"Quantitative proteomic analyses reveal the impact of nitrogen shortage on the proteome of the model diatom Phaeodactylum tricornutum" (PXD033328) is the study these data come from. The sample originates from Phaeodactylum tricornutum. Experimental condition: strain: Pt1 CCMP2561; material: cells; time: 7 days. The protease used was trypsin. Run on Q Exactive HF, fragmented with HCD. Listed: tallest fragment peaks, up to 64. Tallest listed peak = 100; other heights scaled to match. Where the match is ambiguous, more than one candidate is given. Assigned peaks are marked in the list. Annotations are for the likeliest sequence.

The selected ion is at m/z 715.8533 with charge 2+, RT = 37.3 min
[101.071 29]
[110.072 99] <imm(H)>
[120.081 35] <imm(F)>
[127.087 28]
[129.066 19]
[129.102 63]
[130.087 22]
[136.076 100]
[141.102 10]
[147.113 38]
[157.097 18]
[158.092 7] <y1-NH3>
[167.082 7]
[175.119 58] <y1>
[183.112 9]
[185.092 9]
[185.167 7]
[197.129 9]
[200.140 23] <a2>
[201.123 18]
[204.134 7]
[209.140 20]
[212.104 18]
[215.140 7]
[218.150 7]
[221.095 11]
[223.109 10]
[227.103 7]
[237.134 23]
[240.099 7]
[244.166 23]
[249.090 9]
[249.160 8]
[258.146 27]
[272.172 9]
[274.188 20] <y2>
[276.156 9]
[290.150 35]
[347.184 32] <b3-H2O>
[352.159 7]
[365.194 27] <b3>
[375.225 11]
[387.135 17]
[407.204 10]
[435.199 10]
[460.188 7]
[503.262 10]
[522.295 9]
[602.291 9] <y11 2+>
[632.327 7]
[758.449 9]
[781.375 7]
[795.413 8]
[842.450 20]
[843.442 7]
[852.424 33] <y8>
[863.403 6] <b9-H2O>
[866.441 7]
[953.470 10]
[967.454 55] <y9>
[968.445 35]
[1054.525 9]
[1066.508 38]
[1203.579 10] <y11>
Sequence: NIHVDASSGFEVR, 0.99
Modified residues: none
Calculated mass: 1429.6950 Da
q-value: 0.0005
From protein: Orn/DAP/Arg decarboxylase 2 N-terminal domain-containing protein (PTTT1_LOCUS40689, A0A8J9TAG8)
Position in protein: 112-124
Observed mass: 1429.692 Da
Residues whose order the peaks leave open: N1-I2, A6-E11
Probable co-eluting peptide: M[Oxidation]TQTSAC[Carbamidomethyl]LFVEK [z=2] - y1 147.113, b2 249.090, y2 276.156, y3 375.225, y4 522.295, y6 795.413, y7 866.441, y9 1054.525